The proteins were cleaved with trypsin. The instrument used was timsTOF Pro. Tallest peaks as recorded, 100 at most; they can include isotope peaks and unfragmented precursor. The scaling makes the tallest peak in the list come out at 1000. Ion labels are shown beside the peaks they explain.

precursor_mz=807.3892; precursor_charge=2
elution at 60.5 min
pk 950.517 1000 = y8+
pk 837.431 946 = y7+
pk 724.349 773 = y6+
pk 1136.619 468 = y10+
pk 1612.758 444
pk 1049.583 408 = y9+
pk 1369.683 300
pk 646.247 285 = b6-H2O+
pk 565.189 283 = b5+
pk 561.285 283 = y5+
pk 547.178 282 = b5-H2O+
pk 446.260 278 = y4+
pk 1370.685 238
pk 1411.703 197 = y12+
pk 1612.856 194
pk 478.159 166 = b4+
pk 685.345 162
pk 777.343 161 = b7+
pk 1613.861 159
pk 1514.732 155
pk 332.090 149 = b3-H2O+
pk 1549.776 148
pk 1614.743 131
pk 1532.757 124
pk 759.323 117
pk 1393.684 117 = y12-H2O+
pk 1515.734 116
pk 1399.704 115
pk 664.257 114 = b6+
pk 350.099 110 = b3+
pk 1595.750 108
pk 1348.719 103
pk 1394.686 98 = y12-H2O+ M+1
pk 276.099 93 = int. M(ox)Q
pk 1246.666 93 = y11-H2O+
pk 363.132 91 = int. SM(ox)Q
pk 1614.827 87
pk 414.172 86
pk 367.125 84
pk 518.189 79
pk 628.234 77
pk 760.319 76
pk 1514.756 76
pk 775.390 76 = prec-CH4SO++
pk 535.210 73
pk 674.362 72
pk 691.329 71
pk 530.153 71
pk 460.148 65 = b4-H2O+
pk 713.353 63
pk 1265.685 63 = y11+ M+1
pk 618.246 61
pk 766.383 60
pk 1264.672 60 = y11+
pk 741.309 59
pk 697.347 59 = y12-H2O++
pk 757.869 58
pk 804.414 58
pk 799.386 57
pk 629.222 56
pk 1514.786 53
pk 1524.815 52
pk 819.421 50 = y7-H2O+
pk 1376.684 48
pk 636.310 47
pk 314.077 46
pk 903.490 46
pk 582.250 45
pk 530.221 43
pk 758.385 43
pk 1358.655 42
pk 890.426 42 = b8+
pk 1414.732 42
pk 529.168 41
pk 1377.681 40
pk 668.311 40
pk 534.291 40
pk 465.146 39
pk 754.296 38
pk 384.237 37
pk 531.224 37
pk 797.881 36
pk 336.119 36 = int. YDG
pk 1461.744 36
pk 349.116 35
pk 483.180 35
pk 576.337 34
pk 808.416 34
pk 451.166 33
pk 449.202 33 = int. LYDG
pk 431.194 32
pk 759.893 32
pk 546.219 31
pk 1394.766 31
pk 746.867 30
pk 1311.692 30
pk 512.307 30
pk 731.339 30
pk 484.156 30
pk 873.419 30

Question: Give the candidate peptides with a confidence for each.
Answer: DSM(ox)QSVILYDGLEK 99%

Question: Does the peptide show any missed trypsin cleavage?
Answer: There are none.

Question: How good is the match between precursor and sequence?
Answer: With a calculated m/z of 807.3900, the error comes to -1.0 ppm.

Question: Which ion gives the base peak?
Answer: The ion observed at m/z 950.517 is y8+. It represents the last 8 residues (ILYDGLEK), charge 1+.

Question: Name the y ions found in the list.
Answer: y4, y5, y6, y7, y8, y9, y10, y11 and y12.